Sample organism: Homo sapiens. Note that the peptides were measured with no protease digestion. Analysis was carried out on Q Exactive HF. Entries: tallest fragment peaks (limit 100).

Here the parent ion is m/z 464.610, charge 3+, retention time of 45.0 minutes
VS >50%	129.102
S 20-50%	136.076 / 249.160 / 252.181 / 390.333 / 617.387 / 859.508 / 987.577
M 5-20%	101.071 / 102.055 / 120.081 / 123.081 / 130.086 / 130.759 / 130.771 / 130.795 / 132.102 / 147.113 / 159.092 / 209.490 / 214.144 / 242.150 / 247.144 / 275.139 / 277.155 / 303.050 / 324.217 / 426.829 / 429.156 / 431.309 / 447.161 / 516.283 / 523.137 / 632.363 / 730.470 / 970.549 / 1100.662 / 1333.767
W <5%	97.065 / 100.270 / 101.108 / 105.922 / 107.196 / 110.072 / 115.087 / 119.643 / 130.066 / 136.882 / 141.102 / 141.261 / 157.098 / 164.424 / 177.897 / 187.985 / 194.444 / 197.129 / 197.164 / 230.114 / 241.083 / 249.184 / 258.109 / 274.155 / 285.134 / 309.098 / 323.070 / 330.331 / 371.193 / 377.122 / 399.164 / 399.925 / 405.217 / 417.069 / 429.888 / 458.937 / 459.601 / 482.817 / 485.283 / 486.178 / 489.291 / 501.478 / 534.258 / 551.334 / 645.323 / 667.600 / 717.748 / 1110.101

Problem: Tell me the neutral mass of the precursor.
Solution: Neutral mass: 1390.808 Da; formula: (m/z − 1.00728) × 3.

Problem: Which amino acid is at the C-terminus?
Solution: K, lysine.

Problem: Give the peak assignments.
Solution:
* 101.07 = imm. Q
* 101.11 = a1+
* 102.06 = imm. E
* 129.10 = y1-H2O+
* 130.09 = y1-NH3+
* 136.08 = imm. Y
* 147.11 = y1+
* 159.09 = imm. W
* 274.16 = b2-H2O+
* 275.14 = b2-NH3+
* 371.19 = internal-IQE
* 431.31 = y3+
* 458.94 = parent-NH3+++
* 485.28 = y7-H2O++
* 516.28 = b4-NH3+
* 534.26 = internal-YIQE
* 617.39 = y4+
* 632.36 = y9++
* 645.32 = b5-NH3+
* 730.47 = y5+
* 859.51 = y6+
* 970.55 = y7-NH3+
* 987.58 = y7+
* 1100.66 = y8+

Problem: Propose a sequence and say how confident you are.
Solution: KYIQELWRKK (confidence 99%)

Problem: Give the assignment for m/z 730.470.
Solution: You are looking at y5+ at m/z 730.470, which corresponds to the last 5 residues (LWRKK), charge 1+.

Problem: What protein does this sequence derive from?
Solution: Large ribosomal subunit protein eL15 (RPL15, P61313), residues 5 to 14.